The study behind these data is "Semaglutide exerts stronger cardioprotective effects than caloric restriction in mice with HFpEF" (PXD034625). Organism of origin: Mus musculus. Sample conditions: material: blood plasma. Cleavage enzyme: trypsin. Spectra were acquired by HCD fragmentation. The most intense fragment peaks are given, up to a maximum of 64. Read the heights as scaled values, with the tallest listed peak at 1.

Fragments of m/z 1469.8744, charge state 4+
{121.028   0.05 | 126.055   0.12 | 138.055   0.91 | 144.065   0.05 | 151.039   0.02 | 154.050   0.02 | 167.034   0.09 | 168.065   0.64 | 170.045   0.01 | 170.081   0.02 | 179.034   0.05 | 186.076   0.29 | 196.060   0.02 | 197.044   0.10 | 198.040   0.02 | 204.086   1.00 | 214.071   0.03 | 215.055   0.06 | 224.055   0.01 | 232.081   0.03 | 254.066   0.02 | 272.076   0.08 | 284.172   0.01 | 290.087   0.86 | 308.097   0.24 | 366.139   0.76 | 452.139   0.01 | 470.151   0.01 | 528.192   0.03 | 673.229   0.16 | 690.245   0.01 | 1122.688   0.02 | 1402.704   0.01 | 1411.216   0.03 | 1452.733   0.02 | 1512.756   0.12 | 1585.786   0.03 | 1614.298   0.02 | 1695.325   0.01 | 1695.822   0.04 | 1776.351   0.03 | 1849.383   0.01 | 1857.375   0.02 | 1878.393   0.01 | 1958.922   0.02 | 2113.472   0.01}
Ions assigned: no ion series assigned
Sequences that fit: unidentified